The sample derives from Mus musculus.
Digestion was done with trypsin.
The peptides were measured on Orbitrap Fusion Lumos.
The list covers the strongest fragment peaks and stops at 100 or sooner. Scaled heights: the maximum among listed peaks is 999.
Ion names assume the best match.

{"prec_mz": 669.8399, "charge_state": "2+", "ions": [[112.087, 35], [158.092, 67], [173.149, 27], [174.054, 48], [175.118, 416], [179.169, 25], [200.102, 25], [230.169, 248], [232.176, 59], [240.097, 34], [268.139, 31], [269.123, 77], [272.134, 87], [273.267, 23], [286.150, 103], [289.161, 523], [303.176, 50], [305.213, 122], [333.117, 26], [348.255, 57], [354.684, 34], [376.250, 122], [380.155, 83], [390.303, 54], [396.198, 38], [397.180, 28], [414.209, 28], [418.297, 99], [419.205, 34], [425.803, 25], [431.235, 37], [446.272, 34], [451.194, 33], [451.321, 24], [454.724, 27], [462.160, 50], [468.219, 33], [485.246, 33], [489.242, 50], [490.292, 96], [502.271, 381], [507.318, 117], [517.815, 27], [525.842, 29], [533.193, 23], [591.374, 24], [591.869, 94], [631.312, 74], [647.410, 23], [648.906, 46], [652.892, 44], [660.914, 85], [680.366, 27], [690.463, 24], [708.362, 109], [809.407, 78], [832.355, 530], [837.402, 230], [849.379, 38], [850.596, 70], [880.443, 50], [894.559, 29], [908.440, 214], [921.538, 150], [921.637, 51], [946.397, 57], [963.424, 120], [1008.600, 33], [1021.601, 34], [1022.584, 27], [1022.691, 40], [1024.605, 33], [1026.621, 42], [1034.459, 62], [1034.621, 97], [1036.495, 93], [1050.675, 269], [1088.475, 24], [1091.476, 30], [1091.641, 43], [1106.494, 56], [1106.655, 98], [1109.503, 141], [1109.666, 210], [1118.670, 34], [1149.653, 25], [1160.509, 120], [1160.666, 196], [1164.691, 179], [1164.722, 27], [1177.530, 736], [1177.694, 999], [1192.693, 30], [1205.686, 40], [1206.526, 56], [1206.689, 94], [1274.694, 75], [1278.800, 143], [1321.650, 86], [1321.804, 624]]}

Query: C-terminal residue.
R, arginine.

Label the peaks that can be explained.
y1 +R	175.12
y2 +Q	303.18
y3 +Q	431.24
y4 +A	502.27
y5 +E	631.31
y6 +W[+31.9898]	849.38
y7 +N	963.42
b1 +[+304.2071]-A	376.25
b2 +N	490.29
b3 +W[+31.9898]	708.36
b4 +E	837.40
b5 +A	908.44
b6 +Q	1036.50
y1-NH3	158.09
y2-NH3	286.15
y3-NH3	414.21
y4-NH3	485.25
y6-NH3	832.36
y7-NH3	946.40
a1	348.26
a3	680.37
a4	809.41
a5	880.44
internal NW[+31.9898]E	462.16
internal NW[+31.9898]EA	533.19
immonium R-NH3	112.09
whole tag	305.21

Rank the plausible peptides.
  [+304.2071]-ANW[+31.9898]EAQQR (highly likely, 90%)